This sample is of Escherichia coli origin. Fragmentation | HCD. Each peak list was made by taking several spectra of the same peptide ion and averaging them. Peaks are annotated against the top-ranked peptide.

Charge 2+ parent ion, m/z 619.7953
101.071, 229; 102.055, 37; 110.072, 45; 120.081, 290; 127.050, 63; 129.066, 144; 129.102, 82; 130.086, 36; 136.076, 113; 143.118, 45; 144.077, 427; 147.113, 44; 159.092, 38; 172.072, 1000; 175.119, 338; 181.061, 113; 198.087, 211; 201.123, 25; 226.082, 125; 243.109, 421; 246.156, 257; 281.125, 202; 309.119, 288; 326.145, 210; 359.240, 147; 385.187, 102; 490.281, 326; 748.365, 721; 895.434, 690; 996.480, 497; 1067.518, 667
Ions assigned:
- y1, 175.119
- y2, 246.156
- y3, 359.240
- y4, 490.281
- y6, 748.365
- y7, 895.434
- y8, 996.480
- y9, 1067.518
- b1, 172.072
- b2, 243.109
- b2-NH3, 226.082
- b3-H2O, 326.145
- a1, 144.077
- Imm-Q, 101.071
- Imm-E, 102.055
- Imm-F, 120.081
Suggested sequence: [Carbamyl]-QATFEEMIAR 0.99
PTMs: carbamylation on the N-terminus
Bonds covered: 8 of 9
From protein: Large ribosomal subunit protein uL13 (rplM, P0AA10)
Order not shown by the fragments: none